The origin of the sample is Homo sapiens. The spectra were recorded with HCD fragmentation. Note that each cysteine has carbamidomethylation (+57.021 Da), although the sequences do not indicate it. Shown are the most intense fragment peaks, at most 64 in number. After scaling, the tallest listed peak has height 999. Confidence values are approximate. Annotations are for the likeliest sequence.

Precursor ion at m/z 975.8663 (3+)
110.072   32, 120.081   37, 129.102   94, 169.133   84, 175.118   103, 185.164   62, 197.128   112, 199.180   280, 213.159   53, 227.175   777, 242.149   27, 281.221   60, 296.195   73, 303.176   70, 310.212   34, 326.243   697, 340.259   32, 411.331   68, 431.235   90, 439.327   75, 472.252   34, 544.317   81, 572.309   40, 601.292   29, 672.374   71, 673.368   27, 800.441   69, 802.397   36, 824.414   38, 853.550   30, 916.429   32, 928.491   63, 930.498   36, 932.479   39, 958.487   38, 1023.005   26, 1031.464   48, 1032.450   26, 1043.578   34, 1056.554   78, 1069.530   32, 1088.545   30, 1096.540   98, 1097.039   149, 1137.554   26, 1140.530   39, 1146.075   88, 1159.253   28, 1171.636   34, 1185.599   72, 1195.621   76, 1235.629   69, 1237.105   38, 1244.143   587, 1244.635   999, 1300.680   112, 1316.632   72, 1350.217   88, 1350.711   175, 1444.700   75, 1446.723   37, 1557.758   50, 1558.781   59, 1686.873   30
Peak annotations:
m/z 175.118: y1 +R
m/z 303.176: y2 +Q
m/z 431.235: y3 +Q
m/z 544.317: y4 +L
m/z 672.374: y5 +Q
m/z 800.441: y6 +Q
m/z 928.491: y7 +Q
m/z 1056.554: y8 +Q
m/z 1185.599: y9 +E
m/z 1316.632: y10 +M
m/z 1444.700: y11 +Q
m/z 1557.758: y12 +L
m/z 958.487: y15 2+ +TEK
m/z 1023.005: y16 2+ +E
m/z 1096.540: y17 2+ +F
m/z 1146.075: y18 2+ +V
m/z 1195.621: y19 2+ +V
m/z 1244.143: y20 2+ +P
m/z 1300.680: y21 2+ +L
m/z 1350.217: y22 2+ +V
m/z 227.175: b2 +IL
m/z 326.243: b3 +V
m/z 439.327: b4 +L
m/z 1137.554: y18-NH3 2+
m/z 1235.629: y20-NH3 2+
m/z 199.180: a2
m/z 411.331: a4
m/z 169.133: PV-CO internal
m/z 185.164: LV-CO internal
m/z 197.128: PV internal
m/z 213.159: LV internal
m/z 242.149: LQ internal
m/z 296.195: PVV internal
m/z 310.212: VLP internal
m/z 572.309: PVVFE internal
m/z 120.081: imm. F
m/z 1097.039: y17 2+ 13C
m/z 1244.635: y20 2+ 13C
m/z 1350.711: y22 2+ 13C
Suggested sequence: ILVLPVVFETEKLQMEQQQQLQQR, 99%
PTMs: none; Chemical formula: C130H217N35O39S; Calculated monoisotopic mass: 2924.5794 Da; Mass error: -0.8 ppm; Matched intensity: 86%; Source protein: Mitochondrial import receptor subunit TOM22 homolog (TOMM22, Q9NS69); Position in protein: 94-117